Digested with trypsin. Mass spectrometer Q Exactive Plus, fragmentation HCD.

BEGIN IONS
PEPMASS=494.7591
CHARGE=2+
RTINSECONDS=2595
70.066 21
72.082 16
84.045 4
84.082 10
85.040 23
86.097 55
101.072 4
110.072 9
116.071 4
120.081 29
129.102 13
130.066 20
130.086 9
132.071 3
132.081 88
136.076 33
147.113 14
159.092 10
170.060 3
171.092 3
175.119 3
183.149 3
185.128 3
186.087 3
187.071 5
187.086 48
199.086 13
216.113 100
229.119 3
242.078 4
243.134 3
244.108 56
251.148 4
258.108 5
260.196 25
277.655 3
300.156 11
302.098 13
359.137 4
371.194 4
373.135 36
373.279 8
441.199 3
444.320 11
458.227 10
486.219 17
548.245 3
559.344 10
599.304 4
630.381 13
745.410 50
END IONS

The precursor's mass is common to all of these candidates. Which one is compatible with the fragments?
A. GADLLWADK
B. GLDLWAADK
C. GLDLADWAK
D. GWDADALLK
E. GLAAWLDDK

D (GWDADALLK). b and y ion matches: 2 for A, 1 for B, 1 for C, 9 for D and 1 for E.

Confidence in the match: 99%
Labelled peaks: 147.113 [y(1)]; 260.196 [y(2)]; 373.279 [y(3)]; 444.320 [y(4)]; 559.344 [y(5)]; 630.381 [y(6)]; 745.410 [y(7)]; 244.108 [b(2)]; 359.137 [b(3)]; 129.102 [y(1)-H2O]; 130.086 [y(1)-NH3]; 216.113 [a(2)]; 185.128 [internal-AL]; 187.071 [internal-DA]; 258.108 [internal-ADA]; 300.156 [internal-DAL]; 302.098 [internal-DAD]; 371.194 [internal-ADAL]; 373.135 [internal-DADA]; 84.082 [imm(K-NH3)]; 86.097 [imm(L/I)]; 159.092 [imm(W)]